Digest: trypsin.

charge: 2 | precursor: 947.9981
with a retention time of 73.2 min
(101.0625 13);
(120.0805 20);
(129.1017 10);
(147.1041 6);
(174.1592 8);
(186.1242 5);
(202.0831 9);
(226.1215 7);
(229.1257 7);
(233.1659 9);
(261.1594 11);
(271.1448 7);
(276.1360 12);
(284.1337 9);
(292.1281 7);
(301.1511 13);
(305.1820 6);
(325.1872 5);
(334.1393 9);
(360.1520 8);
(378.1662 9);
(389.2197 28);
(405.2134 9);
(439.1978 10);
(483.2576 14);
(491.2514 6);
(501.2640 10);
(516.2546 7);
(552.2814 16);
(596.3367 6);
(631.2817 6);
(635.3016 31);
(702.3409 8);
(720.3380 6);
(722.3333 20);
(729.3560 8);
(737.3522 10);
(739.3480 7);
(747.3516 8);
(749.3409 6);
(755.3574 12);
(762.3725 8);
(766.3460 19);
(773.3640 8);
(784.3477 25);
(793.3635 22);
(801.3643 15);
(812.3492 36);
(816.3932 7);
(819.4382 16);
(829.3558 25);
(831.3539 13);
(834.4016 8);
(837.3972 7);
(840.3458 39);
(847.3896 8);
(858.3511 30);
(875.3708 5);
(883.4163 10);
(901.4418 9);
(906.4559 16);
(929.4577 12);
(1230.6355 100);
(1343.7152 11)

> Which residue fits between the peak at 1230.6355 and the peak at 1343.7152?
Difference 113.0797, in line with leucine or isoleucine (L/I) (residue mass 113.0841).

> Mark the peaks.
635.30: y5
722.33: y6 +S
793.36: y7 +A
906.46: y8 +L
1230.64: y11 +PQV
1343.72: y12 +L
261.16: b2 +IF
389.22: b3 +Q
552.28: b4 +Y
129.10: y1-H2O
233.17: a2
325.19: int. PQV
405.21: int. QYL
439.20: int. FQY
596.34: int. PQVLAS
120.08: imm. F

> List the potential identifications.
{"IFQYLPQVLASPFEDK": 0.99}

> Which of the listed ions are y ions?
y5, y6, y7, y8, y11 and y12.